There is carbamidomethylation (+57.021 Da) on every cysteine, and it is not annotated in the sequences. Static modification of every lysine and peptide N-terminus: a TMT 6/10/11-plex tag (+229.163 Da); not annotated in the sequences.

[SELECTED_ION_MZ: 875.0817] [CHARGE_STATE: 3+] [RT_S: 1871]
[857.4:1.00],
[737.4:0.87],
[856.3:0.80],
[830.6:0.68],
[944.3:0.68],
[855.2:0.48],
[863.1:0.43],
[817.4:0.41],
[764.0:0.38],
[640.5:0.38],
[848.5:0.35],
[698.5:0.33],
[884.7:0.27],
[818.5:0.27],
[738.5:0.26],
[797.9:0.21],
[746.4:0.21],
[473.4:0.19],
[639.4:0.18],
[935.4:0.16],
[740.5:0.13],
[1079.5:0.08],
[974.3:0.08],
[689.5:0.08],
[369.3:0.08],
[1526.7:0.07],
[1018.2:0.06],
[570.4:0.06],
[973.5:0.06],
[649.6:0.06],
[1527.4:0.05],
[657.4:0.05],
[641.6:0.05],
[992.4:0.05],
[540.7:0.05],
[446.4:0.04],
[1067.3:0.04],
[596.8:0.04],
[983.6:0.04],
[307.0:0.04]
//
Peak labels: 473.4 -> y2+ +PK | 640.5 -> y3+ +S(+79.97) | 737.4 -> y4+ +P | 369.3 -> y4++ | 746.4 -> b5+ | 817.4 -> b6+ +A | 1526.7 -> b13+ | 764.0 -> b13++ | 944.3 -> b17++ | 639.4 -> y4-H3PO4+ | 740.5 -> y5-H3PO4+ | 1079.5 -> y8-H2O+ | 855.2 -> y15-H3PO4++ | 973.5 -> b8-H3PO4+ | 698.5 -> b12-H2O++ | 884.7 -> b16-H2O++ | 935.4 -> b17-H2O++ or b17-NH3++ | 738.5 -> y4+ isotope | 818.5 -> b6+ isotope
Rank 1: TDNSVASS(+79.97)PSSAISTATPS(+79.97)PK
Estimated confidence: 0.50
Alternatives: TDNSVASSPS(+79.97)SAISTATPS(+79.97)PK (0.15); TDNSVASSPSS(+79.97)AISTATPS(+79.97)PK (0.10); TDNSVAS(+79.97)SPSSAISTATPS(+79.97)PK (0.05)
Too few site-determining ions to place the modification firmly.
Source protein: Lysine-specific demethylase 6A (KDM6A, O15550)

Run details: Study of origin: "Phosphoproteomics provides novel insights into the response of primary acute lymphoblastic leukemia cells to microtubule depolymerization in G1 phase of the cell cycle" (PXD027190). organism=Homo sapiens. Recorded for this sample: strain: ALL-5 primary acute lymphoblastic leukemia cells; material: cells (G1 phase, elutriated); health: acute lymphoblastic leukemia; medium: Iscove's Modified Dulbecco's Medium with supplements; extract: phosphopeptide enriched (TiO2 and Fe-NTA). The sample was digested using trypsin. These spectra were measured on Orbitrap Fusion Lumos. Low-resolution MS/MS; allow 0.5 m/z on fragment masses.